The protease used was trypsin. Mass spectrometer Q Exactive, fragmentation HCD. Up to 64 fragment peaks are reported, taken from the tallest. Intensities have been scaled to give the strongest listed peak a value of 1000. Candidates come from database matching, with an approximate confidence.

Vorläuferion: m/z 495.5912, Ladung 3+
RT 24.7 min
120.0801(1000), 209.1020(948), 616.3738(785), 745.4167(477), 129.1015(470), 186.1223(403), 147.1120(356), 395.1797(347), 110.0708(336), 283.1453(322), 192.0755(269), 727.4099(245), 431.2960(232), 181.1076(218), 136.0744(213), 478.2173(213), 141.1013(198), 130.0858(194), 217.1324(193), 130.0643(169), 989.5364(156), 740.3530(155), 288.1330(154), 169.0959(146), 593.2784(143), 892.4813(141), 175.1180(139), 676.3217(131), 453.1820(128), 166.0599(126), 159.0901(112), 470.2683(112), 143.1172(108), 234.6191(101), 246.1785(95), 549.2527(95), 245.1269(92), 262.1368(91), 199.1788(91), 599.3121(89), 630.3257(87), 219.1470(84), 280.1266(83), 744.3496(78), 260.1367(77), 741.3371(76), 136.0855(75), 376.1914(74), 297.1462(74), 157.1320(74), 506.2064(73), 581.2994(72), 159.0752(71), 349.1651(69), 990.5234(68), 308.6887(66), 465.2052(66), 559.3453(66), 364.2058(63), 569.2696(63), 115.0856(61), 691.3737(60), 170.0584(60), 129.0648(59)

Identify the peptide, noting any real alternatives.
AHWTPFEGQK[Carbamidomethyl]VK
Confidence in the match: strong, 90%

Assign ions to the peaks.
110.0708 = imm H, 120.0801 = imm F, 129.1015 = y1-H2O, 130.0858 = y1-NH3, 147.1120 = y1, 159.0901 = imm W, 181.1076 = a2, 209.1020 = b2, 217.1324 = PF-CO internal, 245.1269 = PF internal, 246.1785 = y2, 260.1367 = WT-CO internal, 288.1330 = WT internal, 297.1462 = b5(2+), 308.6887 = y5(2+), 364.2058 = y6-H2O(2+), 395.1797 = b3, 431.2960 = y3, 470.2683 = GQK[Carbamidomethyl]V internal, 478.2173 = b4-H2O, 559.3453 = y4, 593.2784 = b5, 616.3738 = y5, 630.3257 = y10-NH3(2+), 727.4099 = y6-H2O, 740.3530 = b6, 745.4167 = y6, 892.4813 = y7, 989.5364 = y8

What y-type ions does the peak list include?
y1, y2, y3, y4, y5, y6, y7 and y8.

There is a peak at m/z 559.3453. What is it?
Ion y4 is the peak at m/z 559.3453: the last 4 residues (QKVK), charge 1+.

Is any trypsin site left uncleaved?
Zero missed sites.